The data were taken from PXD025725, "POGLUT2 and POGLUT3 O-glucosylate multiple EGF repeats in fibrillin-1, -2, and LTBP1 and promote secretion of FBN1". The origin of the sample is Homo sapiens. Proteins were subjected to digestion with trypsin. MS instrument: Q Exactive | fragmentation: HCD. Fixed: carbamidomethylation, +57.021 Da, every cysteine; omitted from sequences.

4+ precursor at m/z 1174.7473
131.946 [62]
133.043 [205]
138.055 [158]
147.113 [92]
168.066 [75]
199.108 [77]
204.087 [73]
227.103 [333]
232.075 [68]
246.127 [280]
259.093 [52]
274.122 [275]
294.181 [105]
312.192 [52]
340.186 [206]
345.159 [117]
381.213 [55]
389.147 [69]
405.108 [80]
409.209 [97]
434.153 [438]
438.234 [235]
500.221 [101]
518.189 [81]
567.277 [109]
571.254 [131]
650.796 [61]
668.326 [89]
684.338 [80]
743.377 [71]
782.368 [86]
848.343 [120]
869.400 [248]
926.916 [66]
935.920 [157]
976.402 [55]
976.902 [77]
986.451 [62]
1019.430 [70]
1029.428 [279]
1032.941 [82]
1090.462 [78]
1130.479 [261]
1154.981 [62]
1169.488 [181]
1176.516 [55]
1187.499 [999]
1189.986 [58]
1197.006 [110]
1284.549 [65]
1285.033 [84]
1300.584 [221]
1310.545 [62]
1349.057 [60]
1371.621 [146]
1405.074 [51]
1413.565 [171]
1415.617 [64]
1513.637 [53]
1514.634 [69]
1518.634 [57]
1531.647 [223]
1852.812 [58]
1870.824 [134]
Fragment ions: 147.11 (y(1)) | 294.18 (y(2)) | 381.21 (y(3)) | 438.23 (y(4)) | 567.28 (y(5)) | 668.33 (y(6)) | 782.37 (y(7)) | 869.40 (y(8)) | 1029.43 (y(9)) | 1130.48 (y(10)) | 1187.50 (y(11)) | 1300.58 (y(12)) | 650.80 (y(12)^2) | 1371.62 (y(13)) | 1531.65 (y(14)) | 1870.82 (y(17)) | 935.92 (y(17)^2) | 274.12 (b(2)) | 434.15 (b(3)) | 848.34 (b(7)) | 1176.52 (b(10)) | 976.40 (b(16)^2) | 1032.94 (b(17)^2) | 1090.46 (b(18)^2) | 1154.98 (b(19)^2) | 1349.06 (b(22)^2) | 1413.57 (b(23)^2) | 1169.49 (y(11)-H2O) | 1513.64 (y(14)-H2O) | 1514.63 (y(14)-NH3) | 1852.81 (y(17)-H2O) | 926.92 (y(17)-H2O^2) | 133.04 (a(1)) | 246.13 (a(2)) | 199.11 (internal EP-CO) | 227.10 (internal EP) | 232.08 (internal CA) | 259.09 (internal EE) | 340.19 (internal PEI) | 345.16 (internal ICA) | 389.15 (internal ECV) | 405.11 (internal CED) | 500.22 (internal PEIC) | 518.19 (internal CEDI) | 571.25 (internal PEICA) | 684.34 (internal PEICAL) | 976.90 (b(16)^2 iso1)
Peptide: CICPPGYSLQNEKCEDIDECVEEPEICALGTCSNTEGSFK, probability 99%
Modifications: only the fixed ones
Chemical formula: C192H299N51O74S6
Theoretical neutral mass: 4694.9526 Da
Precursor mass error: +1.6 ppm
Backbone bonds with an ion: 24 of 39
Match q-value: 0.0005
Stretches of unproven order: C1-I2, P4-Y7, S8-Q10, N11-D16, C20-E22, P24-I26